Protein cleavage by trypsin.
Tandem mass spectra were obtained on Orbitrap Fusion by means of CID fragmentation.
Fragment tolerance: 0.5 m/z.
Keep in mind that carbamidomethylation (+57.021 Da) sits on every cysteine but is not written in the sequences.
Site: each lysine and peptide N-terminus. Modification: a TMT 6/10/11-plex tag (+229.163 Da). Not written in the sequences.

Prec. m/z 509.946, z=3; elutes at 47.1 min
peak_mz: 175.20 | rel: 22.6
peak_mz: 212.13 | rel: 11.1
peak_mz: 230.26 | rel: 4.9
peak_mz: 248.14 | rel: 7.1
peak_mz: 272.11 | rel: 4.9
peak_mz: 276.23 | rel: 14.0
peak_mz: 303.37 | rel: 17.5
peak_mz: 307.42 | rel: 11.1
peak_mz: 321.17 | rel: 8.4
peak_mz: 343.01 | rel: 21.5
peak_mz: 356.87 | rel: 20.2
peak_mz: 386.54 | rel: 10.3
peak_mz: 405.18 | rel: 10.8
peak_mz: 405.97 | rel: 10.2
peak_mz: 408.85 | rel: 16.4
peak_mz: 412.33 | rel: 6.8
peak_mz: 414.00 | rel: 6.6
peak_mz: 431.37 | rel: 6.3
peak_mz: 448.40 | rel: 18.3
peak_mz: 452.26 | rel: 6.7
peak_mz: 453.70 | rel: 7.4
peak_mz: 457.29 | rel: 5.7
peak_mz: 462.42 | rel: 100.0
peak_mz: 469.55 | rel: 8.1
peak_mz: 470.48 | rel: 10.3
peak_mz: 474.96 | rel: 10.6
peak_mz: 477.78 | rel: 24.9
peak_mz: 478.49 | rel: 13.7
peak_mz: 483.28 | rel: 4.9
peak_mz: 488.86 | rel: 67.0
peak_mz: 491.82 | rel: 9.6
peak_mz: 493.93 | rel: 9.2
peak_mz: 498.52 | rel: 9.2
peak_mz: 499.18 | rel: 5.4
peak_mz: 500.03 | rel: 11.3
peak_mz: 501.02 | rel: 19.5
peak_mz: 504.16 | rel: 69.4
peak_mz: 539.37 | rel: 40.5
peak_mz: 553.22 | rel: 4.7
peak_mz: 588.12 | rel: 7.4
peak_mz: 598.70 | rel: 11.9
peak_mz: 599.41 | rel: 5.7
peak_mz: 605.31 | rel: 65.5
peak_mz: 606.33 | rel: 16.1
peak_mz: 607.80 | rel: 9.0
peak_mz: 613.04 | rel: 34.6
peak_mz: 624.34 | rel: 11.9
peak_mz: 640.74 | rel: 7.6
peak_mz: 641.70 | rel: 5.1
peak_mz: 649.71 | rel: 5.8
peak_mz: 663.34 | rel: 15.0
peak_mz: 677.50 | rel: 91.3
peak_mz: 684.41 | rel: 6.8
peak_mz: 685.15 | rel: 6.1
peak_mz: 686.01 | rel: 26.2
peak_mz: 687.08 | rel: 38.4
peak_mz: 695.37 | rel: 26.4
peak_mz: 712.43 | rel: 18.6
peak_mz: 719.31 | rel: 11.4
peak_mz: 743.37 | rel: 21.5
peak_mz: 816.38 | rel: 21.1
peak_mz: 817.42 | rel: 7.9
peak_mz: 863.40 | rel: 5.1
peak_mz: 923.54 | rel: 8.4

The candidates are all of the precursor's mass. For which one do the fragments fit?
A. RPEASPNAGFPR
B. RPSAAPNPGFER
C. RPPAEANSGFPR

Answer: B, RPSAAPNPGFER. b and y ions with a match: 5 for A, 18 for B and 6 for C.

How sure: 0.99
Fragment annotation: b7^2+ at 462.42; b11^2+ at 677.50; p-H2O^3+ at 504.16; y5 at 605.31; b9^2+ at 539.37; b10^2+ at 613.04; b5-NH3 at 695.37; y1 at 175.20; y7 at 816.38; b5^2+ at 356.87; b5 at 712.43; y5^2+ at 303.37; y7^2+ at 408.85; y5 isotope at 606.33; b4-NH3 at 624.34; y6 at 719.31; b6^2+ at 405.18; b4^2+ at 321.17; b7 at 923.54; y7 isotope at 817.42; a5 at 684.41; b2 at 483.28